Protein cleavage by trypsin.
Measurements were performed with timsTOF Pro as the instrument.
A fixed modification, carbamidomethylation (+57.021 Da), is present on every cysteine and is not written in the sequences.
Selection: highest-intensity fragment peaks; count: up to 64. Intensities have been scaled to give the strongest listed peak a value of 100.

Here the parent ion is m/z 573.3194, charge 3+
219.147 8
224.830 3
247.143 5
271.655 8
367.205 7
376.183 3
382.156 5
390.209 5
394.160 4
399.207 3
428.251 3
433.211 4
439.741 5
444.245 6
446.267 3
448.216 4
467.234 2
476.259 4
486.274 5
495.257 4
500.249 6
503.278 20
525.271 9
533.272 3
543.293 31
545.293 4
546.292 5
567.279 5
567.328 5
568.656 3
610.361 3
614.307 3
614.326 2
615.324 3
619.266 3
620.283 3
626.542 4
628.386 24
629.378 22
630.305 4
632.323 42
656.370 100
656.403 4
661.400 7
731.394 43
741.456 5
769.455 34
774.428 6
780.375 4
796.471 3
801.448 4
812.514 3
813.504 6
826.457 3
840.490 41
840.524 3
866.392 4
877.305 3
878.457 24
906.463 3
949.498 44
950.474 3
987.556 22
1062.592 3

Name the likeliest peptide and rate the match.
RTTPSIIAFVEGGEIK
Confidence: secure, 99%

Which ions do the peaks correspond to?
mz,ion
446.267,y4
503.278,y5
632.323,y6
731.394,y7
878.457,y8
439.741,y8^2+
949.498,y9
1062.592,y10
543.293,b5
656.370,b6
769.455,b7
840.490,b8
987.556,b9
428.251,y4-H2O
614.307,y6-H2O
525.271,b5-H2O
741.456,a7
567.328,precursor-H2O^3+
219.147,internal FV-CO
247.143,internal FV
376.183,internal FVE
433.211,internal FVEG

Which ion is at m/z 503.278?
The ion y5 gives the peak at m/z 503.278; it corresponds to the last 5 residues (GGEIK), charge 1+.

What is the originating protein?
Chaperone protein DnaK (dnaK, A5FGL1), residues 34 to 49.

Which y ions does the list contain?
y4, y5, y6, y7, y8, y9 and y10.

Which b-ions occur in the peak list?
b5, b6, b7, b8 and b9.